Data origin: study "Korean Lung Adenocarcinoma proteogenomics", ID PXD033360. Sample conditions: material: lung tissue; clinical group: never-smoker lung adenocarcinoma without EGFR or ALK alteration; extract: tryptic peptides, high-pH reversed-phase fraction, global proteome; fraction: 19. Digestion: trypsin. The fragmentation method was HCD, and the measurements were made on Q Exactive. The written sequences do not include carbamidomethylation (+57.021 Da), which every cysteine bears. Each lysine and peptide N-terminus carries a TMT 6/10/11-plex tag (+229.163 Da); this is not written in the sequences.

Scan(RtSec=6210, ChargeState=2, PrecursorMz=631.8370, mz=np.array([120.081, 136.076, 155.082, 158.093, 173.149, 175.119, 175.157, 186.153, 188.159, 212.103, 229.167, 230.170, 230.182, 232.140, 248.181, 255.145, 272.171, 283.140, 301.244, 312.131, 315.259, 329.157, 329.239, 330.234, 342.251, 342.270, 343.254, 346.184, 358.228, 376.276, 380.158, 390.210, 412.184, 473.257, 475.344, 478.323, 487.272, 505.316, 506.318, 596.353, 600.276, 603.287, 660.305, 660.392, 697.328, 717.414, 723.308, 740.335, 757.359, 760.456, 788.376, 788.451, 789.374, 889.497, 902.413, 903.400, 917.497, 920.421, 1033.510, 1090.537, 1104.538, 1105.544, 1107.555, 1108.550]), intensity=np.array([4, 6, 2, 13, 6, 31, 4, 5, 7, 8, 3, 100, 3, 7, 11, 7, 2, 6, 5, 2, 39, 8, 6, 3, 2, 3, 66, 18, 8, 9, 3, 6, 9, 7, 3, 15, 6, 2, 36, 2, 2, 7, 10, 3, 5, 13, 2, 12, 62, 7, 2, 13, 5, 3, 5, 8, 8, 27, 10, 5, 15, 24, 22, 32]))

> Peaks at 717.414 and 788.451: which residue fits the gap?
gap=71.037; residue=alanine (A); residue mass=71.037

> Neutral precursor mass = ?
The m/z less the proton mass (1.00728), all multiplied by 2, is 1261.659 Da.

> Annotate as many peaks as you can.
Y immonium at 136.076 | internal PG at 155.082 | y_1-NH3 at 158.093 | y_1 at 175.119 | internal PGG at 212.103 | intact tag at 230.170 | y_2 at 232.140 | internal PGGA at 283.140 | a_1 at 315.259 | y_3-NH3 at 329.157 | b_1 at 343.254 | y_3 at 346.184 | internal PGGAE at 412.184 | a_2 at 478.323 | b_2 at 506.318 | y_6 at 603.287 | y_7 at 660.305 | b_4 at 660.392 | b_5 at 717.414 | y_8-NH3 at 740.335 | y_8 at 757.359 | a_6 at 760.456 | b_6 at 788.451 | a_7 at 889.497 | y_9-H2O at 902.413 | y_9-NH3 at 903.400 | b_7 at 917.497 | y_9 at 920.421

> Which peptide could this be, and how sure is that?
LYPGGAENGR
Estimated probability: 99%

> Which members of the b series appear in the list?
b1, b2, b4, b5, b6 and b7.

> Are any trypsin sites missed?
None present.